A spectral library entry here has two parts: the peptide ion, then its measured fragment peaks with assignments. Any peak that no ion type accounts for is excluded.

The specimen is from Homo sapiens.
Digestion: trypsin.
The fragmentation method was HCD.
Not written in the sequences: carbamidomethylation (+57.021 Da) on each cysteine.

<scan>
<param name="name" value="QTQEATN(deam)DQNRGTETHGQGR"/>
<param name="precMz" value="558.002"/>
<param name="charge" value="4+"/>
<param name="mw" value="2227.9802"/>
<mz>101.071 173.091 202.119 212.104 213.087 230.114 258.109 277.645 328.169 341.146 417.222 447.556 447.889 470.187 485.895 524.236 525.985 553.500 553.750 581.597 624.610 667.296 670.815 728.333 778.833 785.852 836.378 871.904 872.403</mz>
<RelativeIntensity>20 23 19 25 31 55 30 24 51 52 77 39 50 74 85 198 21 786 999 311 97 49 23 31 30 91 50 20 30</RelativeIntensity>
<annotation>"a1" "int. AT" "a2" "b2-H2O" "b2-NH3" "b2" "int. QE" "y5++" "y6++" "b3-NH3" "y4" "y12+++" "y12+++ 13C" "b4-NH3" "y13+++" "y14+++" "y19++++" "prec-H2O++++" "prec-NH3++++" "y16+++" "y17+++" "y18+++" "y12++" "y13++" "b14-H2O++" "y14++" "y15++" "y16++" "y16++ 13C"</annotation>
</scan>
Estimated probability: 90%